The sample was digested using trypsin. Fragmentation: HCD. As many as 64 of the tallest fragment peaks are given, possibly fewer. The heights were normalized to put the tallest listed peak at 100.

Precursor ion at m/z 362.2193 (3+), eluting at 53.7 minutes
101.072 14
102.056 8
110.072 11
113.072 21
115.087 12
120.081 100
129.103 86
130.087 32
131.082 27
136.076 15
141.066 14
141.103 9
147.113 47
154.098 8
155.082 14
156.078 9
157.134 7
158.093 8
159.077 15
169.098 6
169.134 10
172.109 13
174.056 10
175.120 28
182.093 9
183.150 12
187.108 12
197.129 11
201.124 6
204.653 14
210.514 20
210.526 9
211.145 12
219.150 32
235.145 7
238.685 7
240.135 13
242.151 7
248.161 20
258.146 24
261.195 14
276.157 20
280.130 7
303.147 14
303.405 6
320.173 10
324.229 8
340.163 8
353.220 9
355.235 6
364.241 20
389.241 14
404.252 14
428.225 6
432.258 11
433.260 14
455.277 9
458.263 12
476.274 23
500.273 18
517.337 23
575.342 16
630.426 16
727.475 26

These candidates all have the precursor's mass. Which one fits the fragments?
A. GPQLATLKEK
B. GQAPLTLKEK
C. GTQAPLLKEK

Result: C, GTQAPLLKEK.

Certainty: 99%
Annotated peaks:
101.072,imm Q
102.056,imm E
129.103,y1-H2O
130.087,y1-NH3
131.082,a2
141.066,b2-H2O
147.113,y1
159.077,b2
258.146,y2-H2O
276.157,y2
324.229,int PLL
340.163,b4-H2O
355.235,y6-H2O++
364.241,y6++
404.252,y3
455.277,y8-NH3++
517.337,y4
630.426,y5
727.475,y6